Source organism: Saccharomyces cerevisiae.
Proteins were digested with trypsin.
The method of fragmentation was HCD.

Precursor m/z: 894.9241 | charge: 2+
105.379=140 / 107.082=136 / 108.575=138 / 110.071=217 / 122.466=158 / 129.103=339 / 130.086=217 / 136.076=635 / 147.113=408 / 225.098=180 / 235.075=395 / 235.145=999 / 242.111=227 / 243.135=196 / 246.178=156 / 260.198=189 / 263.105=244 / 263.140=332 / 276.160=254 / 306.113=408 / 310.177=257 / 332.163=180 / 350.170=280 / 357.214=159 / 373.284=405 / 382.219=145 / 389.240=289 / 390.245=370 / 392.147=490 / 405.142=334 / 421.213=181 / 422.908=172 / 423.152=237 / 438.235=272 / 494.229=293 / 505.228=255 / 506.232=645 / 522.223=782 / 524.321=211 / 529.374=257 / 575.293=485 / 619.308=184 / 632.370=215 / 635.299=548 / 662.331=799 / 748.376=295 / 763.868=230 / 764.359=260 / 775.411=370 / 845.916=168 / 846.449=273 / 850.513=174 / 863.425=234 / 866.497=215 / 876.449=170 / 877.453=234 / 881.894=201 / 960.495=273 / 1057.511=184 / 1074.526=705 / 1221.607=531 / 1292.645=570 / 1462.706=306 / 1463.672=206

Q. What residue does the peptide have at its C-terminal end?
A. It is lysine (K).

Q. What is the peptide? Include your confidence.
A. VYSM(ox)AFNNALSHQYK
ID confidence: very strong, 99%

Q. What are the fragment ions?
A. 110.071 -> imm. H | 129.103 -> y1-H2O | 130.086 -> y1-NH3 | 136.076 -> imm. Y | 147.113 -> y1 | 225.098 -> internal-SH | 235.075 -> internal-SM(ox) | 235.145 -> a2 | 263.140 -> b2 | 306.113 -> internal-SM(ox)A | 310.177 -> y2 | 332.163 -> b3-H2O | 350.170 -> b3 | 421.213 -> y3-NH3 | 438.235 -> y3 | 575.293 -> y4 | 662.331 -> y5 | 763.868 -> y13^2 | 775.411 -> y6 | 846.449 -> y7 | 960.495 -> y8 | 1057.511 -> y9-NH3 | 1074.526 -> y9 | 1221.607 -> y10 | 1292.645 -> y11 | 1462.706 -> y13-CH4SO